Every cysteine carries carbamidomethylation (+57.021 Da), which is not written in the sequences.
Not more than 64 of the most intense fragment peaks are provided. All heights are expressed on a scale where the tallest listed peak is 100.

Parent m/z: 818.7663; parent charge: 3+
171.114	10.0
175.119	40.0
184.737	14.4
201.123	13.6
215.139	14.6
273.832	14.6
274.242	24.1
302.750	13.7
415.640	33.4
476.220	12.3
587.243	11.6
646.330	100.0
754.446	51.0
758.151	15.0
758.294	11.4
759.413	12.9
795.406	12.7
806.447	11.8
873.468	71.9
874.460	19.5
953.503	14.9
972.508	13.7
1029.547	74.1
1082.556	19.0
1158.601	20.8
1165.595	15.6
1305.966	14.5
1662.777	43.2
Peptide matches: {"GLGISLHQFETLEGVNLGLWDR": "99%"}
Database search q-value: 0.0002
Protein: valine--tRNA ligase (ValRS-m, Q9VSR7)
Taxon: Drosophila melanogaster
Measured neutral mass: 2453.277 Da
Order not fixed by the main ion series: G1-L2, G3-Q8, T11-L12, G18-L19, W20-D21
Assigned peaks: y_1 (175.12), y_3 (476.22), y_5 (646.33), y_6 (759.41), y_7 (873.47), y_8 (972.51), y_9 (1029.55), y_10 (1158.60), b_2 (171.11), b_8 (806.45), b_9 (953.50), b_10 (1082.56), b_11-H2O (1165.60), internal IS (201.12), internal TL (215.14)

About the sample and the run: The origin of the sample is Drosophila melanogaster. Proteins were proteolysed with trypsin. Note that the data were acquired on Q Exactive HF with HCD fragmentation.